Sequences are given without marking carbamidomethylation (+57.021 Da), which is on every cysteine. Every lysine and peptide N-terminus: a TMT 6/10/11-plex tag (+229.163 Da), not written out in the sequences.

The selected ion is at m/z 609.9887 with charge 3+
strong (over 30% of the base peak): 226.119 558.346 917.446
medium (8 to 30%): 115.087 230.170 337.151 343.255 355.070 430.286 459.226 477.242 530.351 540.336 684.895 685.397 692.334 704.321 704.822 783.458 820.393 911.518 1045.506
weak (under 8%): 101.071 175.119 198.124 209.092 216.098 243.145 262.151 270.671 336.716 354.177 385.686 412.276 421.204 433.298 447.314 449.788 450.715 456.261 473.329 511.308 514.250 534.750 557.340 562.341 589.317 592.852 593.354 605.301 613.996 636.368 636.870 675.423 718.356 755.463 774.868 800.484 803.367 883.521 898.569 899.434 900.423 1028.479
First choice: LSQPQQPQSQSQSR
Est. probability: 99%
Molecular formula: C72[13C]4H127N24[15N]O27 | Monoisotopic mass: 1826.9438 Da | Share of listed intensity explained: 70% | Cleavages seen: 11 of 13 | Protein: Uncharacterized protein (CTHT_0010920, G0S0R0) | Taxon: Chaetomium thermophilum
Annotation: b3 558.346; y8 917.446; internal QP 226.119; y6 692.334; b5 783.458; b2 430.286; a3 530.351; y7 820.393; b6 911.518; cleaved tag 230.170; y4 477.242; b3-H2O 540.336; y9 1045.506; b1 343.255; y8^2 459.226; internal QPQ 354.177; y5 605.301; y9-NH3 1028.479; a5 755.463; y8-NH3 900.423; y7-NH3 803.367; y1 175.119; internal QP-CO 198.124; a6 883.521; y8-H2O 899.434; b2-H2O 412.276; internal SQ 216.098; y2 262.151; y9-H2O^2 514.250; Imm-Q 101.071; y8-NH3^2 450.715

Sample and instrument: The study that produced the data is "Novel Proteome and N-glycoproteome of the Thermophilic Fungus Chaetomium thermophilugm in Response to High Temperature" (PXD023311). The origin of the sample is Thermochaetoides thermophila. Digestion of the proteins employed trypsin. How were the spectra acquired? On Q Exactive Plus, using HCD.